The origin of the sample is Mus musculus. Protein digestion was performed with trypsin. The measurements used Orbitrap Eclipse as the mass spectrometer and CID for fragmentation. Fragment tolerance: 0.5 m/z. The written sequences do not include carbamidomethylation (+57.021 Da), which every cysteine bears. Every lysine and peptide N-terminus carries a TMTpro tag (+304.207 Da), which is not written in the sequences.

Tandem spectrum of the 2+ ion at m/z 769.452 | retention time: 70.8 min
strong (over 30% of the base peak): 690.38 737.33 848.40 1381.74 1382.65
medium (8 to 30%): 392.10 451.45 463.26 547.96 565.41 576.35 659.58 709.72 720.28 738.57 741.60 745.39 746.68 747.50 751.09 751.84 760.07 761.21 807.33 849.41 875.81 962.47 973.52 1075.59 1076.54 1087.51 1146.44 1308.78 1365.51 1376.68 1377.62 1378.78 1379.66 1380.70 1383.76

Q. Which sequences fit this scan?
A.
* SALNPWNK (prob. 99%)

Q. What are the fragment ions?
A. {"451.45": "y1", "565.41": "y2", "848.40": "y4", "962.47": "y5", "1075.59": "y6", "1146.44": "y7", "392.10": "b1", "463.26": "b2", "576.35": "b3", "690.38": "b4", "973.52": "b6", "1087.51": "b7", "849.41": "y4 iso1", "1076.54": "y6 iso1"}

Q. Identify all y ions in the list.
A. y1, y2, y4, y5, y6 and y7.

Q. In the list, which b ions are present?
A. b1, b2, b3, b4, b6 and b7.

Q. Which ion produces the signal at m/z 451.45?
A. m/z 451.45 is labelled y1, which refers to the last residue (K), charge 1+.